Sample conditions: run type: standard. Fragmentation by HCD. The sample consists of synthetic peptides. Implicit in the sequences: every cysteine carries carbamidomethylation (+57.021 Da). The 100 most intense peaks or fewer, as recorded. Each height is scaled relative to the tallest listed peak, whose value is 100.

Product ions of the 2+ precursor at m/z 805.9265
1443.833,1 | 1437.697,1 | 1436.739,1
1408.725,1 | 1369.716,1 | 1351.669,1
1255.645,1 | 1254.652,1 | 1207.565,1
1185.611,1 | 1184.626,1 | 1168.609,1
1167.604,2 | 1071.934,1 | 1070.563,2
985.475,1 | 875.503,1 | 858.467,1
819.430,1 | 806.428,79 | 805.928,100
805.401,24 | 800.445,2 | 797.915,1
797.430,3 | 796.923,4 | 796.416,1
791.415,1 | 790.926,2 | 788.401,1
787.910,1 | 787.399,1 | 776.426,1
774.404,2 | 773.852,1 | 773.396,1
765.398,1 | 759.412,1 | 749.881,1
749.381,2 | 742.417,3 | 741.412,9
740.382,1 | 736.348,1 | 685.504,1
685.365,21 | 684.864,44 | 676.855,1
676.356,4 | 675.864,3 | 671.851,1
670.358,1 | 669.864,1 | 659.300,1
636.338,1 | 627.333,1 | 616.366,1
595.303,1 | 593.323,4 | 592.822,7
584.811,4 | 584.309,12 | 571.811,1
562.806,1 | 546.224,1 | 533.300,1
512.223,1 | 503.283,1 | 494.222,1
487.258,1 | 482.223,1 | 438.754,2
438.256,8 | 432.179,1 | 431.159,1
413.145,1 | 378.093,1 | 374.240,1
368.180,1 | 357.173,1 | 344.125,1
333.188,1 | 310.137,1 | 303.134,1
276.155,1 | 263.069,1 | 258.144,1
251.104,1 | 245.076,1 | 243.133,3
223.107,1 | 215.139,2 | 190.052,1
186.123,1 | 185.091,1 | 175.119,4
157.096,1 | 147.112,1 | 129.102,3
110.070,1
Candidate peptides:
1. LEPSPPDVSRSLSAR 0.99
Modified residues: none | Intensity explained: 79% | Bond coverage: 9 of 14 | Measured neutral mass: 1609.838 Da
Ions assigned:
internal-PS-CO	157.096
y1	175.119
internal-PS	185.091
a2	215.139
b2	243.133
internal-PPD	310.137
y3	333.188
y8^2	438.256
y8^2 13C	438.754
y9-NH3^2	487.258
internal-PSPPD	494.222
y5	533.300
y11-NH3^2	584.309
y11-NH3^2 13C	584.811
y11^2	592.822
y11^2 13C	593.323
y12-H2O^2	627.333
y12^2	636.338
y13-H2O^2	675.864
y13-NH3^2	676.356
y13-NH3^2 13C	676.855
y13^2	684.864
y13^2 13C	685.365
b7	736.348
y14-H2O^2	740.382
y14^2	749.381
y14^2 13C	749.881
y7-NH3	759.412
y7	776.426
precursor-H2O^2	796.923
precursor-H2O^2 13C	797.430
precursor^2	805.928
precursor^2 13C	806.428
y8-NH3	858.467
y8	875.503
y10-NH3	1070.563
y11-NH3	1167.604
y11-NH3 13C	1168.609
y11	1184.626
y12-NH3	1254.652
b14	1436.739